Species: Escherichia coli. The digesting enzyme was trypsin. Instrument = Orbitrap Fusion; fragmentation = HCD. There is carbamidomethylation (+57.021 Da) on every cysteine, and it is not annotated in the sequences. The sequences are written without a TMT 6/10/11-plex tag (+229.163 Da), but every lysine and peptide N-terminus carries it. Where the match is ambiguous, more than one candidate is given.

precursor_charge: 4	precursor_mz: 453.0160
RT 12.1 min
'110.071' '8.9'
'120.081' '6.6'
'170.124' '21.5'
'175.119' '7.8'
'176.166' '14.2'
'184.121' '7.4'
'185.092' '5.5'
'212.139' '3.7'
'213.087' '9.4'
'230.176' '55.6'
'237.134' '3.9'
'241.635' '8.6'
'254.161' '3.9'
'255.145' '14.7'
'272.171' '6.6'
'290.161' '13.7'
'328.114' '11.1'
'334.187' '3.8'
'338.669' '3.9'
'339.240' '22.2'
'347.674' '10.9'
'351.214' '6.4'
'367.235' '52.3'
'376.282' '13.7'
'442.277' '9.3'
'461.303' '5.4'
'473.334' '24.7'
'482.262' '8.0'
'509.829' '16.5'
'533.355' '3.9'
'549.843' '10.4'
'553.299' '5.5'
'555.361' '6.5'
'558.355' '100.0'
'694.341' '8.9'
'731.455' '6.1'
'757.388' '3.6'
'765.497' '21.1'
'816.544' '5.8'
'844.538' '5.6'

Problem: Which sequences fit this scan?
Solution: HPDDPPRPILGLPR
Posterior probability: 99%

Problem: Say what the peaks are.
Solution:
imm(H) 110.071
y1 175.119
internal-PD-CO 185.092
internal-PD 213.087
y2-H2O 254.161
y2-NH3 255.145
y2 272.171
b3^2 290.161
internal-PDD 328.114
b4-H2O^2 338.669
b4^2 347.674
internal-PPR 351.214
y4 442.277
y8^2 461.303
y9^2 509.829
y10-NH3^2 549.843
y5 555.361
y10^2 558.355
b4 694.341
y7 765.497

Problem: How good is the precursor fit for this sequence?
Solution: Expected m/z 453.0138; deviation +4.9 ppm.

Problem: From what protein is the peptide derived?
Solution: Mannonate dehydratase (uxuA, Q8XEG9), residues 233 to 246.

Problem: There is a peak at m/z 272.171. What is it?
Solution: m/z 272.171, ion y2, the last 2 residues (PR), charge 1+.

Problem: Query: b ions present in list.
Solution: b3 and b4.